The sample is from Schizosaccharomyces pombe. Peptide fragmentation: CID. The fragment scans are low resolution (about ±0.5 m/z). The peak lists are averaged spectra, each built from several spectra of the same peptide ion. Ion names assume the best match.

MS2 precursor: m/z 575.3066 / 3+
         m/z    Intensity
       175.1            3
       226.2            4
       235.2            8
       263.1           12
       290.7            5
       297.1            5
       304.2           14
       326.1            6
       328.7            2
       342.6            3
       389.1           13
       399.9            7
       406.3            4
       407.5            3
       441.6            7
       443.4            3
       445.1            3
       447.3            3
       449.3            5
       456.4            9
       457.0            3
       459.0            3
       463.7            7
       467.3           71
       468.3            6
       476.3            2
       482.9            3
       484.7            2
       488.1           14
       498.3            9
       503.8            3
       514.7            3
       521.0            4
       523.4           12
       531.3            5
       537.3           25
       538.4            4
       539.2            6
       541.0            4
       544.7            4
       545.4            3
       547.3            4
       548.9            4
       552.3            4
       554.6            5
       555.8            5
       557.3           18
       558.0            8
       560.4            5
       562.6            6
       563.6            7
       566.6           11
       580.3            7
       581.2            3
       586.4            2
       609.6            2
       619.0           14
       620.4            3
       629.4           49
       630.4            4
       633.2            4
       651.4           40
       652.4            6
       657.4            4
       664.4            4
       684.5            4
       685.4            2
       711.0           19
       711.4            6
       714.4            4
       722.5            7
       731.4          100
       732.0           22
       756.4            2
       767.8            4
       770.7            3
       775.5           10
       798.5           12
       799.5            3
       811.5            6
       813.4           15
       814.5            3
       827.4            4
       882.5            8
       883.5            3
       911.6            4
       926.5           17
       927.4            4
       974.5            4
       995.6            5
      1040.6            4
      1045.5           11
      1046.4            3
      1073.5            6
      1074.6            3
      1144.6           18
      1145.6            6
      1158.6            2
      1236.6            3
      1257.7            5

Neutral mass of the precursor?
The m/z less the proton mass (1.00728), all multiplied by 3, is 1722.898 Da.

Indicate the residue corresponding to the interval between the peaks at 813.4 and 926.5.
The peaks are 113.1 apart, matching leucine or isoleucine (L/I) with residue mass 113.1.

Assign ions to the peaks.
175.1 is y1 | 235.2 is a2 | 263.1 is b2 | 304.2 is y2 | 456.4 is y7 2+ | 467.3 is y3 | 468.3 is y3 13C | 537.3 is b9 2+ | 557.3 is a5 | 580.3 is y4 | 581.2 is y4 13C | 619.0 is y10 2+ | 629.4 is b11 2+ | 651.4 is y5 | 652.4 is y5 13C | 684.5 is b6 | 685.4 is b6 13C | 711.0 is b12 2+ | 731.4 is y12 2+ | 775.5 is b13 2+ | 798.5 is y6 | 799.5 is y6 13C | 813.4 is b7 | 814.5 is b7 13C | 911.6 is y7 | 926.5 is b8 | 927.4 is b8 13C | 1040.6 is y8 | 1073.5 is b9 | 1074.6 is b9 13C | 1144.6 is b10 | 1145.6 is b10 13C | 1236.6 is y10 | 1257.7 is b11

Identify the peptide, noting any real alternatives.
VYPQPVELFAIYER (prob. 99%)

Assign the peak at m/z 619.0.
Assignment for m/z 619.0: y10 2+, i.e. the last 10 residues (PVELFAIYER), charge 2+.

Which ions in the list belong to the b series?
b2, b6, b7, b8, b9, b10, b11, b12 and b13.

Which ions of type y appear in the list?
y1, y2, y3, y4, y5, y6, y7, y8, y10 and y12.

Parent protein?
Mitochondrial import receptor subunit tom20 (tom20, O14225), residues 116 to 129.